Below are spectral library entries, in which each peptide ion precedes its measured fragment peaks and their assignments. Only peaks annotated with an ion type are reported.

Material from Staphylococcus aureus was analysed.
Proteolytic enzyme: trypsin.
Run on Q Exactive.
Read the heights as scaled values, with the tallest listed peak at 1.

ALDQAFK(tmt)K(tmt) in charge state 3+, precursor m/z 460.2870
	101.071  0.068 Q immonium
	120.081  0.117 F immonium
	157.133  1.000 a2
	185.128  0.277 b2
	216.098  0.017 internal DQ-28
	229.118  0.061 internal LD
	230.170  0.522 intact tag
	244.093  0.171 internal DQ
	300.155  0.061 b3
	315.130  0.070 internal DQA
	376.275  0.417 y1
	505.334  0.037 internal FK(tmt)
	576.367  0.021 internal AFK(tmt)
	733.533  0.247 y2
	880.601  0.552 y3
	951.638  0.572 y4
	1062.671  0.274 y5-17
	1079.697  0.284 y5
	1176.711  0.021 y6-18
	1194.724  0.429 y6
Estimated probability: 98%

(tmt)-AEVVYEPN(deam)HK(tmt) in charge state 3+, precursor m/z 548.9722
	102.055  0.271 E immonium
	110.071  0.167 H immonium
	136.075  0.631 Y immonium
	230.170  0.368 intact tag
	273.212  0.020 a1
	350.145  0.042 internal PN(deam)H
	376.275  0.642 y1
	402.254  0.035 a2
	501.323  0.110 a3
	513.334  1.000 y2
	529.317  0.708 b3
	600.391  0.090 a4
	610.349  0.111 y3-18
	628.360  0.134 y3
	628.388  0.947 b4
	707.402  0.212 y4-18
	725.413  0.453 y4
	763.454  0.079 a5
	791.448  0.344 b5
	836.445  0.100 y5-18
	892.497  0.052 a6
	920.491  0.181 b6
	1132.570  0.018 b8
Estimated probability: 99%

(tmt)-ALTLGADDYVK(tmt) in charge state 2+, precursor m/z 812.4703
	136.076  0.072 Y immonium
	230.170  1.000 intact tag
	273.212  0.209 a1
	301.207  0.535 b1
	359.249  0.025 y1-17
	376.275  0.805 y1
	386.296  0.128 a2
	414.291  0.409 b2
	475.344  0.200 y2
	487.343  0.055 a3
	497.328  0.071 b3-18
	515.339  0.485 b3
	600.427  0.084 a4
	610.412  0.078 b4-18
	628.423  0.229 b4
	638.407  0.581 y3
	685.444  0.201 b5
	728.488  0.044 a6
	753.434  0.298 y4
	756.482  0.089 b6
	803.466  0.132 p-18^2
	868.460  0.135 y5
	871.508  0.233 b7
	939.497  0.114 y6
	968.524  0.019 b8-18
	986.534  0.509 b8
	996.519  0.389 y7
	1109.602  0.215 y8
	1121.605  0.052 a9
	1149.598  0.188 b9
	1210.651  0.215 y9
	1220.675  0.036 a10
	1248.668  0.162 b10
	1305.718  0.020 y10-18
	1323.733  0.156 y10
Estimated probability: 99%

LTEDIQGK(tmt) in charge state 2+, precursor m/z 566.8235
	101.071  0.072 Q immonium
	102.055  0.069 E immonium
	187.144  0.096 a2
	197.128  0.083 b2-18
	215.139  0.088 b2
	230.170  1.000 intact tag
	326.170  0.036 b3-18
	328.114  0.014 internal TED-18
	346.124  0.129 internal TED
	376.275  0.406 y1
	431.213  0.017 a4
	433.297  0.356 y2
	441.198  0.026 b4-18
	459.207  0.084 b4
	543.344  0.053 y3-18
	544.329  0.113 y3-17
	561.355  0.336 y3
	674.438  0.093 y4
	757.372  0.055 b7
	789.465  0.067 y5
	918.509  0.048 y6
Estimated probability: 99%